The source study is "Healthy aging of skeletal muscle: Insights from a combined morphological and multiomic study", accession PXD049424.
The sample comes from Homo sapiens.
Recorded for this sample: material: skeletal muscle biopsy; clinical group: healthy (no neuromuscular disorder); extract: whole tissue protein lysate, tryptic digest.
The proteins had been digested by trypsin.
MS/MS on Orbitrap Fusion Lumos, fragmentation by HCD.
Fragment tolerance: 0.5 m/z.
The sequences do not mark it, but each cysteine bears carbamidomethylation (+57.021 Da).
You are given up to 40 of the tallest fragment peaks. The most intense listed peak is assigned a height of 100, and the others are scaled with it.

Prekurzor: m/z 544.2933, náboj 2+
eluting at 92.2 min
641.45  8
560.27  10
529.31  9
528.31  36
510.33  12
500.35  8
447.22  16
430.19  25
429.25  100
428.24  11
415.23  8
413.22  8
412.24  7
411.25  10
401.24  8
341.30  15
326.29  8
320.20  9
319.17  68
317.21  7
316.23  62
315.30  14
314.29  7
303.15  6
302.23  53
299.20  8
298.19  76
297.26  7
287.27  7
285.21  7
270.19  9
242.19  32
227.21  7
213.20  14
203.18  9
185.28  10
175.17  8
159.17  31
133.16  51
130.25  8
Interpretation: DSLLVIQWN, probability 99%
Calculated monoisotopic mass: 1086.5710 Da | Backbone bonds with an ion: 6 of 8 | Source protein: Myosin-7 (MYH7, P12883) | Species: Homo sapiens | Precursor neutral mass: 1086.572 Da | Termini: one end was not made by the enzyme
Peak annotations:
ion	m/z
y1	133.16
Imm-W	159.17
a2	175.17
b2	203.18
b3-H2O	298.19
b3	316.23
y2	319.17
a4	401.24
b4-H2O	411.25
b4 or y3-H2O	429.25
y3	447.22
a5	500.35
b5-H2O	510.33
b5	528.31
b5 isotope	529.31
y4	560.27
b6	641.45